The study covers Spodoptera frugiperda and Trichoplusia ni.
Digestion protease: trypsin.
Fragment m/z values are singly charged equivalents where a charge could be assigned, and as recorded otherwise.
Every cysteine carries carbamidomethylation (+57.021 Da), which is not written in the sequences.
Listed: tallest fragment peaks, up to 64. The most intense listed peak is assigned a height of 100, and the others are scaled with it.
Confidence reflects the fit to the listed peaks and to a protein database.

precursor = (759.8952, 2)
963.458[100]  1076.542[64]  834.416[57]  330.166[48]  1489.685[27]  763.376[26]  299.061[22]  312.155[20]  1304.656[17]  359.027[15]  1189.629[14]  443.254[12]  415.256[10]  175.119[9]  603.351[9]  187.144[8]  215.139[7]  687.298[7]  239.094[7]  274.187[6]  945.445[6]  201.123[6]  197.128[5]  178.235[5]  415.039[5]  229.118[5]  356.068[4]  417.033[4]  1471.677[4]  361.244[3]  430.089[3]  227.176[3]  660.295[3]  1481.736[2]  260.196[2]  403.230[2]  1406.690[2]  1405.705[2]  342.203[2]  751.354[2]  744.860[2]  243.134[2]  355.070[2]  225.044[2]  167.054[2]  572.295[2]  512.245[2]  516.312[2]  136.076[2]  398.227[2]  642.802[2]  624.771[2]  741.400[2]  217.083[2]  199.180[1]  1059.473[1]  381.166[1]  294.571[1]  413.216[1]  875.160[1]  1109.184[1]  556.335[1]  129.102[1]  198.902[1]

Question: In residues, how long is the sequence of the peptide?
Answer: Residue count: 13.

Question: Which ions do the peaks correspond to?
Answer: [(175.119, "y1 +R"), (274.187, "y2 +V"), (403.230, "y3 +E"), (516.312, "y4 +L"), (603.351, "y5 +S"), (763.376, "y6 +C"), (834.416, "y7 +A"), (963.458, "y8 +E"), (1076.542, "y9 +L"), (1189.629, "y10 +L"), (1304.656, "y11 +D"), (1405.705, "y12 +T"), (215.139, "b2 +LT"), (330.166, "b3 +D"), (443.254, "b4 +L"), (556.335, "b5 +L"), (945.445, "y8-H2O"), (197.128, "b2-H2O"), (312.155, "b3-H2O"), (187.144, "a2"), (415.256, "a4"), (199.180, "int. LL-CO"), (201.123, "int. SL"), (217.083, "int. TD"), (227.176, "int. LL"), (229.118, "int. DL"), (243.134, "int. LE"), (342.203, "int. DLL")]

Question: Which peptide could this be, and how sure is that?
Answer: LTDLLEACSLEVR
Confidence in the match: 99%

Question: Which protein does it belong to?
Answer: Interferon-related developmental regulator 1 (LOC113502267, A0A7E5WFT7, Trichoplusia ni), residues 253 to 265.

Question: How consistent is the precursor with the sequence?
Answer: m/z calculated: 759.8952. Resulting error: -0.1 ppm.

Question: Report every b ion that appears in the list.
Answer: b2, b3, b4 and b5.